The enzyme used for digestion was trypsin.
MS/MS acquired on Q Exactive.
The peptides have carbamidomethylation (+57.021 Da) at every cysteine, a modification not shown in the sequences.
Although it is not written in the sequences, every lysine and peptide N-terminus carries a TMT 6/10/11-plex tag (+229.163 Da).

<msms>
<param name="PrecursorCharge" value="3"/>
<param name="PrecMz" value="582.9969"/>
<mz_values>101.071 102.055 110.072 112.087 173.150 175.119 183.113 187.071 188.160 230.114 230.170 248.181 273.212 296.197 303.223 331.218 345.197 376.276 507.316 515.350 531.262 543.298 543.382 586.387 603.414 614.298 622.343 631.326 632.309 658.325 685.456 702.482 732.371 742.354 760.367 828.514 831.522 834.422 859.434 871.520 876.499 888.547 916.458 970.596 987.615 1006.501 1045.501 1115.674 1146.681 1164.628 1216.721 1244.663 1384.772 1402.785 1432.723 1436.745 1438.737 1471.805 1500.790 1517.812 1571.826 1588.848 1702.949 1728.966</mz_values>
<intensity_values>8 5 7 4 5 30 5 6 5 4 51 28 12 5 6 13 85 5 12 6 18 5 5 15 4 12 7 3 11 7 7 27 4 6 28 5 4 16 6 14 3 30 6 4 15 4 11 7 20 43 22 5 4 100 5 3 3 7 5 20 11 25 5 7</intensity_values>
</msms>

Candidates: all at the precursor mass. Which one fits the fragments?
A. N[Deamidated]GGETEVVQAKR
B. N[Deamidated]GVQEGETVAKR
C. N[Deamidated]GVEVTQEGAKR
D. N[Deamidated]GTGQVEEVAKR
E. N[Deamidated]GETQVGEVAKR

E

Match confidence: 0.99
Assigned peaks: 101.071: Q immonium | 102.055: E immonium | 112.087: R-NH3 immonium | 175.119: y1 | 187.071: internal GE | 230.114: internal TQ | 230.170: tag ion | 345.197: b1 | 515.350: y2-NH3 | 531.262: b3 | 586.387: y3-NH3 | 603.414: y3 | 614.298: b4-H2O | 632.309: b4 | 685.456: y4-NH3 | 702.482: y4 | 732.371: a5 | 742.354: b5-H2O | 760.367: b5 | 831.522: y5 | 859.434: b6 | 871.520: y6-NH3 | 888.547: y6 | 916.458: b7 | 970.596: y7-NH3 | 987.615: y7 | 1045.501: b8 | 1115.674: y8 | 1216.721: y9 | 1384.772: y11-H2O | 1402.785: y11